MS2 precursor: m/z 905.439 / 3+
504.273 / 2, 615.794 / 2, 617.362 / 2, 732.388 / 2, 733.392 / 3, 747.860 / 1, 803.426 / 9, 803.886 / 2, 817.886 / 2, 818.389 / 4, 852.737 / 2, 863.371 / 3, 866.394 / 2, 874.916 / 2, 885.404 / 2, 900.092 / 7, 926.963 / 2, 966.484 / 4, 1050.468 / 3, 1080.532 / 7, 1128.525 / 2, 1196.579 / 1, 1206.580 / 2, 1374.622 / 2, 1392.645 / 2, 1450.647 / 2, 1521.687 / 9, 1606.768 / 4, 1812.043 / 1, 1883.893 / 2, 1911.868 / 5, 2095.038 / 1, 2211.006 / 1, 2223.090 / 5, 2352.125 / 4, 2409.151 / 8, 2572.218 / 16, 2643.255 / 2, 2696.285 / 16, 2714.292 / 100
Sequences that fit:
1. AAYGEEELKHTYEINYADLTANAK [99%]
Molecular formula: C120H180N30O42 | Calculated monoisotopic mass: 2713.2871 Da | Share of listed intensity explained: 79% | Bonds covered: 15 of 23 | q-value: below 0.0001 | Observed mass: 2713.295 Da
Peaks accounted for: {"y5": 504.27, "y6": 617.36, "y7": 732.39, "y8": 803.43, "b14^2": 817.89, "b14^2 isotope": 818.39, "b8": 863.37, "b15-NH3^2": 866.39, "b15^2": 874.92, "y9": 966.48, "y10": 1080.53, "b10": 1128.53, "y21-NH3^2": 1196.58, "b12-H2O": 1374.62, "b12": 1392.65, "b13": 1521.69, "b16": 1911.87, "b19": 2211.01, "y19": 2223.09, "y20": 2352.13, "y21": 2409.15, "y22": 2572.22, "y23": 2643.26, "parent": 2714.29}

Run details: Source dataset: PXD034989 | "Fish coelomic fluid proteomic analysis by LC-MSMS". The digestion used trypsin. The mass spectrometer was timsTOF Pro.